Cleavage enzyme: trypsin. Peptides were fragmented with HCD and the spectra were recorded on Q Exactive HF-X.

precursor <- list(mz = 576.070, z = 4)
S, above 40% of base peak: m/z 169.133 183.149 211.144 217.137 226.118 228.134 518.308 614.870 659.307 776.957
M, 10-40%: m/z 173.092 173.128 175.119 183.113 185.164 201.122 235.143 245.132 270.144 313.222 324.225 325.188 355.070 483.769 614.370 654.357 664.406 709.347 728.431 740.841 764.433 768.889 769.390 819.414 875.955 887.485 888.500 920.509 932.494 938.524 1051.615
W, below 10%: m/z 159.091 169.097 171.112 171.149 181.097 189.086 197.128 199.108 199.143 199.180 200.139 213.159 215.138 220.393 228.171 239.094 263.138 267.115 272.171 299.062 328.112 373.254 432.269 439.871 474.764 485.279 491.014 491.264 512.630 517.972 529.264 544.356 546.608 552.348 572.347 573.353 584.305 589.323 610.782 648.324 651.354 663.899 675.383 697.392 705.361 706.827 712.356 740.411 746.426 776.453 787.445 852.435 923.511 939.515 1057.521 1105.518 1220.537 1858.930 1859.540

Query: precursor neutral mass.
Result 2300.251 Da; calc: (m/z − 1.00728) × 4.

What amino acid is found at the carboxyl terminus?
Arginine (R).

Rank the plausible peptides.
#1 AGVLPLLTGAITHHGHHTDVVR (99%)

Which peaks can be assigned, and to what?
228.134 b3
819.414 y15++
875.955 y16++
175.119 y1
769.390 y14++ 13C
768.889 y14++
654.357 y18+++
932.494 y17++
648.324 y11++
529.264 y9++
200.139 a3
584.305 y16+++
589.323 y5
546.608 y15+++
373.254 y3
1057.521 y9

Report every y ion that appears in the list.
y1, y3, y5, y9, y11, y14, y15, y16, y17 and y18.

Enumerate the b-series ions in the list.
b3.

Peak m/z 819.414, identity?
m/z: 819.414 | Ion: y15++ | Description: the last 15 residues (TGAITHHGHHTDVVR), charge 2+